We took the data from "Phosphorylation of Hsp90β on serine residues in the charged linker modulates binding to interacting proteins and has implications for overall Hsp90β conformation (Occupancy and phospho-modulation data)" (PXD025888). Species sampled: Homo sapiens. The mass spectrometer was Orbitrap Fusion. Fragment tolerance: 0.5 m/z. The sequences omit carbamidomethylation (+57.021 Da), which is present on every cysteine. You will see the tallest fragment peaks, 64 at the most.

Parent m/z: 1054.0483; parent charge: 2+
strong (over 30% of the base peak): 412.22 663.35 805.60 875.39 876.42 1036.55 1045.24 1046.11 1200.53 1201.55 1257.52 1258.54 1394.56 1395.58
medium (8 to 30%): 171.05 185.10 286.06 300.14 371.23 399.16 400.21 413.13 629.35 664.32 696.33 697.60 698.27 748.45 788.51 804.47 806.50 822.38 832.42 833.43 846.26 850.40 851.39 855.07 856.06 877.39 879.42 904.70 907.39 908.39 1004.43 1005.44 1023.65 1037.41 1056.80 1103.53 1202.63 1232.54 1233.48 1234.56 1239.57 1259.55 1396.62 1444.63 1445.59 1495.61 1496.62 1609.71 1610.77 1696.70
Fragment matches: 1257.52 -> y11, 1258.54 -> y11 M+1, 875.39 -> y7, 663.35 -> y5, 1045.24 -> precursor-18^2, 1200.53 -> y10, 412.22 -> y3, 1394.56 -> y12, 876.42 -> y7 M+1, 1201.55 -> y10 M+1, 1395.58 -> y12 M+1, 805.60 -> y14^2, 185.10 -> y1, 855.07 -> y15^2, 850.40 -> b8, 1232.54 -> b12, 399.16 -> b4, 907.39 -> b9, 1004.43 -> y8 or b10, 748.45 -> y13^2, 1495.61 -> y13, 698.27 -> y12^2, 300.14 -> b3, 851.39 -> b8 M+1, 1239.57 -> y11-18, 1609.71 -> y14, 371.23 -> a4, 822.38 -> a8, 1610.77 -> y14 M+1, 413.13 -> y3 M+1, 1445.59 -> b14 M+1, 1444.63 -> b14, 833.43 -> b8-17, 1496.62 -> y13 M+1, 696.33 -> b7-17, 629.35 -> y11^2, 832.42 -> b8-18, 664.32 -> y5 M+1, 1103.53 -> y9 or b11, 879.42 -> a9, 171.05 -> b2
Leading candidate: LGEVVNTHGPVEPDK(+8)DNIR(+10) (99%)
Mods: a heavy SILAC label on K15 and a heavy SILAC label on R19
Molecular formula: C77[13C]12H145N21[15N]6O31
Bonds covered: 12 of 18
Species: Homo sapiens
Residues the ladder does not order: L1-G2, P10-E12, P13-D14, K15-D16, N17-I18